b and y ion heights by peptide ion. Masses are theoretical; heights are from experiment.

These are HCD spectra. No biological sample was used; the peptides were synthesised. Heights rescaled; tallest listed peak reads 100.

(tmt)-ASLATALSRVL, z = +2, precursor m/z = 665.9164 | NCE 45
{132.10, 4} <y1>
{231.17, 14} <y2>
{301.21, 70} <b1>
{387.27, 12} <y3>
{388.24, 75} <b2>
{474.30, 16} <y4>
{501.32, 65} <b3>
{550.83, 29} <b9++>
{572.36, 90} <b4>
{587.39, 10} <y5>
{600.37, 8} <b10++>
{658.42, 11} <y6>
{673.41, 97} <b5>
{744.45, 100} <b6>
{759.47, 14} <y7>
{830.51, 27} <y8>
{857.53, 21} <b7>
{944.56, 10} <b8>
{1030.63, 25} <y10>

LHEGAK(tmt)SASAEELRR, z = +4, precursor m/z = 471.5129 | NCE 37
{175.12, 17} <y1>
{222.66, 14} <y3++>
{251.15, 34} <b2>
{287.18, 7} <y4++>
{380.19, 7} <b3>
{387.22, 2} <y6++>
{430.73, 3} <y7++>
{459.27, 6} <y10+++>
{466.25, 2} <y8++>
{482.95, 3} <y11+++>
{501.95, 57} <y12+++>
{509.77, 5} <y9++>
{544.97, 100} <y13+++>
{573.35, 3} <y4>
{590.65, 6} <y14+++>
{591.33, 4} <b10++>
{702.39, 2} <y5>
{773.43, 2} <y6>
{860.46, 3} <y7>
{931.50, 2} <y8>

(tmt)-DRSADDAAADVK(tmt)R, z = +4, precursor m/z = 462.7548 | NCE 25
{175.12, 6} <y1>
{251.15, 2} <b2++>
{294.67, 2} <b3++>
{316.23, 100} <y3++>
{345.20, 2} <b1>
{387.70, 24} <b5++>
{409.26, 3} <y5++>
{444.78, 6} <y6++>
{445.21, 27} <b6++>
{480.30, 24} <y7++>
{501.94, 4} <y12+++>
{516.25, 6} <b8++>
{537.81, 23} <y8++>
{551.77, 4} <b9++>
{558.63, 24} <b12+++>
{595.32, 5} <y9++>
{609.28, 96} <b10++>
{630.84, 2} <y10++>
{674.36, 2} <y11++>

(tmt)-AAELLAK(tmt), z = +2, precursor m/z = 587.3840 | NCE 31
{301.21, 74} <b1>
{372.24, 46} <b2>
{376.28, 100} <y1>
{447.31, 100} <y2>
{501.29, 94} <b3>
{560.40, 75} <y3>
{614.37, 97} <b4>
{673.48, 65} <y4>
{727.46, 78} <b5>
{798.49, 53} <b6>
{802.52, 42} <y5>
{873.56, 97} <y6>

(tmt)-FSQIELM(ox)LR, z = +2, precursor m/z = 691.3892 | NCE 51
{175.12, 65} <y1>
{288.20, 17} <y2>
{377.24, 37} <b1>
{464.27, 43} <b2>
{503.27, 2} <y8++>
{592.33, 100} <b3>
{705.41, 29} <b4>
{790.45, 2} <y6>
{834.46, 25} <b5>
{947.54, 1} <b6>

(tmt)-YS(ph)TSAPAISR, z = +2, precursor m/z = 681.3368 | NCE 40
{175.12, 100} <y1>
{262.15, 25} <y2>
{272.17, 3} <y5++>
{351.20, 5} <y7++>
{375.24, 9} <y3>
{393.23, 50} <b1>
{446.27, 4} <y4>
{543.32, 37} <y5>
{560.23, 3} <b2>
{614.36, 17} <y6>
{701.39, 14} <y7>
{748.31, 2} <b4>
{802.44, 17} <y8>
{819.35, 6} <b5>
{987.44, 3} <b7>

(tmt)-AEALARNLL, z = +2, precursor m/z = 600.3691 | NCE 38
{132.10, 4} <y1>
{245.19, 14} <y2>
{301.21, 36} <b1>
{421.26, 73} <b6++>
{430.25, 51} <b2>
{478.28, 58} <b7++>
{501.29, 53} <b3>
{515.33, 7} <y4>
{534.82, 32} <b8++>
{586.37, 23} <y5>
{614.37, 100} <b4>
{685.41, 58} <b5>
{699.45, 15} <y6>
{770.49, 41} <y7>
{841.51, 3} <b6>
{899.53, 30} <y8>